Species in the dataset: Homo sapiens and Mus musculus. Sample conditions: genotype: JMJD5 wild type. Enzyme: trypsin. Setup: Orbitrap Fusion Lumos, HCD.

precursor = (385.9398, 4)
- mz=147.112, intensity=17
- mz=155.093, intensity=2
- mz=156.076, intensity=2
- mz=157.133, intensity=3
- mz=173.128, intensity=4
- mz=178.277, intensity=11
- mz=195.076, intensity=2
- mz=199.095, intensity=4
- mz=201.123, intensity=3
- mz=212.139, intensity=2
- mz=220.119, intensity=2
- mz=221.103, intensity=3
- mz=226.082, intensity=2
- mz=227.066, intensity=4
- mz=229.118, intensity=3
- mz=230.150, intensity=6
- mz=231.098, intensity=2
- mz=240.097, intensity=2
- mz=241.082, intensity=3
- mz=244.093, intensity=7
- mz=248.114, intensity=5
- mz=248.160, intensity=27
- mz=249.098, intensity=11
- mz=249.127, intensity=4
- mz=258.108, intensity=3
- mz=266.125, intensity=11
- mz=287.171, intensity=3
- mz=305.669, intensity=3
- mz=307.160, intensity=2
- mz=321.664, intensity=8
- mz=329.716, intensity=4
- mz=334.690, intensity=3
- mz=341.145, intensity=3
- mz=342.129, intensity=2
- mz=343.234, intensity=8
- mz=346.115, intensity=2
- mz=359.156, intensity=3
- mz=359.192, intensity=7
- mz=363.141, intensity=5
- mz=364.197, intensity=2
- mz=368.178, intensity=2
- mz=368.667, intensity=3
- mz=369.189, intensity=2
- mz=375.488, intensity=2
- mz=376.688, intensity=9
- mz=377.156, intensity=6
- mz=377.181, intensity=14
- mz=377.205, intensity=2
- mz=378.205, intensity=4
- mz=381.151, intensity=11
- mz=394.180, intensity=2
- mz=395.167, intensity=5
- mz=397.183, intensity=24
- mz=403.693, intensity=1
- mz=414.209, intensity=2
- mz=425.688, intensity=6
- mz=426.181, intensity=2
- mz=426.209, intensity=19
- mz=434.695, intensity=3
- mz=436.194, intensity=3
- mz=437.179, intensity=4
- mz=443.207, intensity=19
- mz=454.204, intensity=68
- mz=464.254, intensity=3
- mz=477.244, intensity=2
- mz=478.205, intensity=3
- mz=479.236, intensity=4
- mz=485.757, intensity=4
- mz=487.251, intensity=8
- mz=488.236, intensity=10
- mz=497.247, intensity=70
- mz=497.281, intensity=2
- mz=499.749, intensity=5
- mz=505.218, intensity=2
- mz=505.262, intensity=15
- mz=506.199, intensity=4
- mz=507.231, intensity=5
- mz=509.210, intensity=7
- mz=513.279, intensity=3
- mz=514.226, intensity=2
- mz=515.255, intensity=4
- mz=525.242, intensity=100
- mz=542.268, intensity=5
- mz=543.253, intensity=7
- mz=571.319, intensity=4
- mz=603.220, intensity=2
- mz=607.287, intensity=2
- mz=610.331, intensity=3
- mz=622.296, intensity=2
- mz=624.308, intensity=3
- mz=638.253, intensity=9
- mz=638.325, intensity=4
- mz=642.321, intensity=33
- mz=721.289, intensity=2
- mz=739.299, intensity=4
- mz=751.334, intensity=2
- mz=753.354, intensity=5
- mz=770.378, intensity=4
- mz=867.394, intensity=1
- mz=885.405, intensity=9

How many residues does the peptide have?
Residue count: 13.

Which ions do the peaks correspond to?
147.112 → y1+ +K
248.160 → y2+ +T
377.205 → y3+ +E
505.262 → y4+ +Q
642.321 → y5+ +H
321.664 → y5++
770.378 → y6+ +Q
885.405 → y7+ +D
443.207 → y7++
499.749 → y8++ +I
543.253 → b5+
230.150 → y2-H2O+
359.192 → y3-H2O+
487.251 → y4-H2O+
488.236 → y4-NH3+
624.308 → y5-H2O+
376.688 → y6-H2O++
867.394 → y7-H2O+
434.695 → y7-NH3++
241.082 → b2-H2O+
397.183 → b3-H2O+
199.095 → b3-H2O++
454.204 → b4-H2O+
525.242 → b5-H2O+
638.325 → b6-H2O+
753.354 → b7-H2O+
377.181 → b7-H2O++
231.098 → a2+
515.255 → a5+
201.123 → internal-ID-CO
229.118 → internal-ID
240.097 → internal-QE-H2O
244.093 → internal-DQ
258.108 → internal-QE
266.125 → internal-QH
341.145 → internal-QET-H2O
359.156 → internal-QET
377.156 → internal-HQE-H2O
381.151 → internal-DQH
395.167 → internal-HQE
414.209 → internal-ERGA
509.210 → internal-DQHQ

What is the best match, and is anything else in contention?
EERGAIDQHQETK - secure

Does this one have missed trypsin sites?
missed=1; after R3.

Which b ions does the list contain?
b5.

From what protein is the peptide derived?
Folliculin-interacting protein 1 (FNIP1, Q8TF40, Homo sapiens), residues 786 to 798.

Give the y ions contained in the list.
y1, y2, y3, y4, y5, y6, y7 and y8.